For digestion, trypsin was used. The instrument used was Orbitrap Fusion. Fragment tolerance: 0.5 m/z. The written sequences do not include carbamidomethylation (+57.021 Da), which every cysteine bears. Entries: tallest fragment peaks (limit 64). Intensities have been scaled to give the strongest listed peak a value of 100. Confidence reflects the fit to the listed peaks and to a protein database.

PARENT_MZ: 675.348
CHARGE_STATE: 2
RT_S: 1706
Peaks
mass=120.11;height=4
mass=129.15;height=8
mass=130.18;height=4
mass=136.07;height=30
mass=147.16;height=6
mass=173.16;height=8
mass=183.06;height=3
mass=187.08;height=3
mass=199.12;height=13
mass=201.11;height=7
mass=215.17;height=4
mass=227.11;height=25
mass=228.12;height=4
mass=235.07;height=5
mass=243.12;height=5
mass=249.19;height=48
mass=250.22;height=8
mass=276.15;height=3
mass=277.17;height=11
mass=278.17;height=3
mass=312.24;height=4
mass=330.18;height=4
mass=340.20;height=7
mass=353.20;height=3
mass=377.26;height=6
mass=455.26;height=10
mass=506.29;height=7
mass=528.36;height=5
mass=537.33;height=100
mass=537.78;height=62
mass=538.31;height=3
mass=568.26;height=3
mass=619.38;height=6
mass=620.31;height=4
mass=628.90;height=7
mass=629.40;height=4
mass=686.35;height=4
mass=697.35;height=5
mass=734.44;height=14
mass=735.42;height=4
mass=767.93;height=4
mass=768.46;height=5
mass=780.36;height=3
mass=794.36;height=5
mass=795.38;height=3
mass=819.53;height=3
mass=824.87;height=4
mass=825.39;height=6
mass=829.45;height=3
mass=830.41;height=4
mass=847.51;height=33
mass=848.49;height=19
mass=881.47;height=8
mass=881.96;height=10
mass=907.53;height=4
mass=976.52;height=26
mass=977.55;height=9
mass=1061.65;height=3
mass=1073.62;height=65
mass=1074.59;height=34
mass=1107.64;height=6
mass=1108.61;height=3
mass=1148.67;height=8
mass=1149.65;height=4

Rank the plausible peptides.
YLPEIDLETEK (confidence 0.99)

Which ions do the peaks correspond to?
129.15 [y1-H2O+] | 147.16 [y1+] | 249.19 [a2+] | 276.15 [y2+] | 277.17 [b2+] | 377.26 [y3+] | 506.29 [y4+] | 537.33 [y9++] | 619.38 [y5+] | 734.44 [y6+] | 735.42 [y6+ isotope] | 829.45 [y7-H2O+] | 830.41 [y7-NH3+] | 847.51 [y7+] | 848.49 [y7+ isotope] | 976.52 [y8+] | 977.55 [y8+ isotope] | 1073.62 [y9+]

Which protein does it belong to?
AAA family ATPase, CDC48 subfamily (Nmar_1223, A9A5W4), residues 401 to 411.

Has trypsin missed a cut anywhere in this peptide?
The peptide contains none.

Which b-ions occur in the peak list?
b2.